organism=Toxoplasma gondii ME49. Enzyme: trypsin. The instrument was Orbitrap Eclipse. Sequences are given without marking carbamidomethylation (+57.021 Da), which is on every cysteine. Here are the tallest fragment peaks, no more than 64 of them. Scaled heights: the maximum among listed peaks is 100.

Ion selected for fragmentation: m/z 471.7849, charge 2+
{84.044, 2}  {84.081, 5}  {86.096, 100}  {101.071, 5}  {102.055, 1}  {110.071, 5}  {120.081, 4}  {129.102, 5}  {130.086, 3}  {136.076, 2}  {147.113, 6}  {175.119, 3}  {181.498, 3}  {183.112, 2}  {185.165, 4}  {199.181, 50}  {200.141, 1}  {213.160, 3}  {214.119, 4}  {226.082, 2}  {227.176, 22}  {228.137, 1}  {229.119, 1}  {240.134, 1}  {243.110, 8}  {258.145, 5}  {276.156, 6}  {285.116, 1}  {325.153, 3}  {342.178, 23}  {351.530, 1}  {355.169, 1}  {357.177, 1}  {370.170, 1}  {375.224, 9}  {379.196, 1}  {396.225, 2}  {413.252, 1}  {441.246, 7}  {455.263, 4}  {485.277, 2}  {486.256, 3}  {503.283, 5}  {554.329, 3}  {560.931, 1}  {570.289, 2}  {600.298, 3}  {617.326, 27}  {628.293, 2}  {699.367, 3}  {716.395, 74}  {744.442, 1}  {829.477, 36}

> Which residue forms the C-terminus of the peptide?
That is lysine (K).

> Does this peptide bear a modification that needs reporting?
No, nothing to report.

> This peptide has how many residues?
Residues: 8.

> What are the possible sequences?
ILVNQVEK
Posterior probability: 0.99

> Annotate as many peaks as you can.
imm E-H2O	84.044
imm K-NH3	84.081
imm L/I	86.096
imm Q	101.071
imm E	102.055
y(1)-H2O	129.102
y(1)-NH3	130.086
y(1)	147.113
internal LV-CO	185.165
a(2)	199.181
internal LV	213.160
internal VN	214.119
b(2)	227.176
internal VE	229.119
internal NQ	243.110
y(2)-H2O	258.145
y(2)	276.156
internal VNQ	342.178
internal QVE	357.177
y(3)	375.224
internal VNQV	441.246
internal LVNQ	455.263
y(4)-H2O	485.277
y(4)-NH3	486.256
y(4)	503.283
y(5)-NH3	600.298
y(5)	617.326
y(6)-NH3	699.367
y(6)	716.395
y(7)	829.477

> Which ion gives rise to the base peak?
m/z 86.096 represents imm L/I, namely the immonium ion of leucine or isoleucine.

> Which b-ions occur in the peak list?
b2.

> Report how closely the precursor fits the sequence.
Referenced to the computed m/z of 471.7846, the error is +0.7 ppm.

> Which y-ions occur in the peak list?
y1, y2, y3, y4, y5, y6 and y7.